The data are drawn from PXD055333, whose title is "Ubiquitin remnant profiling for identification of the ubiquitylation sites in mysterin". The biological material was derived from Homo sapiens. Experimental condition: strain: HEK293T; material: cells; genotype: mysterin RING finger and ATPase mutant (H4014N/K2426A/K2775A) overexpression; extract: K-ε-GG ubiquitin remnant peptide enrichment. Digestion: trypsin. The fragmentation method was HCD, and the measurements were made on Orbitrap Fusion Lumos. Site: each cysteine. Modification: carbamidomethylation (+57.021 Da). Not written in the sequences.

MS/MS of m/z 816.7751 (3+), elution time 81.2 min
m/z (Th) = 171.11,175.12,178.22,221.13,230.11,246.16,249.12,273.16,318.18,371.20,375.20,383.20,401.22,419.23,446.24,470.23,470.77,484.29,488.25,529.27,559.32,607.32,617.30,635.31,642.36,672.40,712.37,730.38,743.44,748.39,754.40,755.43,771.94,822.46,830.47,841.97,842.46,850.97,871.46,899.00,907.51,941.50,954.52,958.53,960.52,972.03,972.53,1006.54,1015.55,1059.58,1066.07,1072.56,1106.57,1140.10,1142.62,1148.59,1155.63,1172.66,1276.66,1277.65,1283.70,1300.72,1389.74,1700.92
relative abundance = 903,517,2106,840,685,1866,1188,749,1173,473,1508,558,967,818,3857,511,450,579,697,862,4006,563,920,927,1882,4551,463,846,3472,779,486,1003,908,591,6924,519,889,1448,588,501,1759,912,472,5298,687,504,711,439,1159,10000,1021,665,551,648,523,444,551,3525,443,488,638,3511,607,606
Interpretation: GIFTSEIGTK[GG]QITQSALLAEAR (0.99)
Mods: a diglycine remnant of ubiquitin on K10
Elemental formula: C106H178N30O36
Mass error: +0.6 ppm
Explained intensity: 86%
Precursor neutral mass: 2447.303 Da
Order not shown by the fragments: G1-I2
Fragment annotation:
| m/z | ion |
|---|---|
| 175.12 | y1+ |
| 246.16 | y2+ |
| 375.20 | y3+ |
| 446.24 | y4+ |
| 559.32 | y5+ |
| 672.40 | y6+ |
| 743.44 | y7+ |
| 830.47 | y8+ |
| 958.53 | y9+ |
| 1059.58 | y10+ |
| 1172.66 | y11+ |
| 1300.72 | y12+ |
| 771.94 | y13++ |
| 822.46 | y14++ |
| 1700.92 | y15+ |
| 850.97 | y15++ |
| 907.51 | y16++ |
| 972.03 | y17++ |
| 1015.55 | y18++ |
| 1066.07 | y19++ |
| 171.11 | b2+ |
| 318.18 | b3+ |
| 419.23 | b4+ |
| 635.31 | b6+ |
| 748.39 | b7+ |
| 1148.59 | b10+ |
| 1276.66 | b11+ |
| 1389.74 | b12+ |
| 941.50 | y9-NH3+ |
| 470.77 | y9-H2O++ |
| 1155.63 | y11-NH3+ |
| 1283.70 | y12-NH3+ |
| 841.97 | y15-H2O++ |
| 842.46 | y15-NH3++ |
| 899.00 | y16-NH3++ |
| 1006.54 | y18-H2O++ |
| 401.22 | b4-H2O+ |
| 488.25 | b5-H2O+ |
| 617.30 | b6-H2O+ |
| 730.38 | b7-H2O+ |
| 221.13 | FT-CO internal |
| 230.11 | TQ internal |
| 249.12 | FT internal |
| 371.20 | K[GG]Q internal |
| 484.29 | K[GG]QI internal |
| 529.27 | GTK[GG]Q internal |
| 972.53 | y17++ isotope |
| 1277.65 | b11+ isotope |